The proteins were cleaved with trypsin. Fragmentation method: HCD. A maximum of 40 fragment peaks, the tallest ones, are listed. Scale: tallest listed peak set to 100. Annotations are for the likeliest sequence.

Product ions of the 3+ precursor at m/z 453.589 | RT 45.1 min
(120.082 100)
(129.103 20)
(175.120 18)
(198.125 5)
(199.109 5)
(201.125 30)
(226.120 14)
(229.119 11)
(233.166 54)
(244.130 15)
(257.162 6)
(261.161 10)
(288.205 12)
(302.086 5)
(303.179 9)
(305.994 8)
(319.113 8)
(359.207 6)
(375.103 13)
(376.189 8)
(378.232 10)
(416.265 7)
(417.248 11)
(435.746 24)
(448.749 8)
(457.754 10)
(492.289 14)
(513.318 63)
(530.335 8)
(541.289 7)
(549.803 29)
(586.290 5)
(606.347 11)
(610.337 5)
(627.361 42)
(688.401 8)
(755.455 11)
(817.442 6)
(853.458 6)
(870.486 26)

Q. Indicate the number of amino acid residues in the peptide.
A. 11 residues in total.

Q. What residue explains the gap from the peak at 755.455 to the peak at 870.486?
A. Subtraction gives 115.031, which matches the residue mass of asparagine (N) with deamidation (115.027).

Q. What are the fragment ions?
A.
120.08,F immonium
175.12,y1
201.13,internal-LD-CO
229.12,internal-LD
233.17,a2
244.13,internal-N(deam)K
257.16,y4(2+)
261.16,b2
303.18,y2
376.19,b3
378.23,y6(2+)
416.27,y3
435.75,y7(2+)
492.29,y8(2+)
513.32,y4
541.29,y9-NH3(2+)
549.80,y9(2+)
586.29,b5-H2O
606.35,y10(2+)
610.34,y5-NH3
627.36,y5
755.46,y6
853.46,y7-NH3
870.49,y7

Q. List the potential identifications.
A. {"FLDLN(deam)KNPLQR": 0.99}

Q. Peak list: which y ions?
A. y1, y2, y3, y4, y5, y6, y7, y8, y9 and y10.

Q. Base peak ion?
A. m/z 120.082 represents F immonium, namely the immonium ion of phenylalanine.

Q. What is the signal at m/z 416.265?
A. The peak at m/z 416.265 belongs to y3, i.e. the last 3 residues (LQR), charge 1+.